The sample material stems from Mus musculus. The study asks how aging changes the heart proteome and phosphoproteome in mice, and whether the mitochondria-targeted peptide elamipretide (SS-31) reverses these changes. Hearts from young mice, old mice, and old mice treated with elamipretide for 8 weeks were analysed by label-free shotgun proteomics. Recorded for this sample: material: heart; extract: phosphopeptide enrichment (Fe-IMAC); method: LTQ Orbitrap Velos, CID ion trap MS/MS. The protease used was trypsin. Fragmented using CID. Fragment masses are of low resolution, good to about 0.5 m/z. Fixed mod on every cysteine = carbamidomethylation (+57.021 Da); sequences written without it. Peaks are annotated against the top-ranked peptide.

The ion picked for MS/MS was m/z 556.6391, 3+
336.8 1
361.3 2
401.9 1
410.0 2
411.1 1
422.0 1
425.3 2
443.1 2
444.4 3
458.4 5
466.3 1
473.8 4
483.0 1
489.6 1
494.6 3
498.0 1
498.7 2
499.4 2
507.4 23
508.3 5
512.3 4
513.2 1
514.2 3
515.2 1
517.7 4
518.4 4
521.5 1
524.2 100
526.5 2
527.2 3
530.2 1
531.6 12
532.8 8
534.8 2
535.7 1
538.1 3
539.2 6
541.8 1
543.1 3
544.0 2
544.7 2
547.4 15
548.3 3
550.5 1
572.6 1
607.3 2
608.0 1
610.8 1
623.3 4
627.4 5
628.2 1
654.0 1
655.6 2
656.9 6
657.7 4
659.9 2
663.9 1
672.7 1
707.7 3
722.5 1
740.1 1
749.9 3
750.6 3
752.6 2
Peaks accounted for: 458.4 -> b9-H3PO4²⁺ | 473.8 -> y9²⁺ | 507.4 -> b9²⁺ | 524.2 -> p-H3PO4³⁺ | 655.6 -> y6
Proposed sequence: SS[Phospho]PIKEPPPVLAKPK
Assignment confidence: 35%
Next best: S[Phospho]SPIKEPPPVLAKPK 15%
Observed mass: 1666.895 Da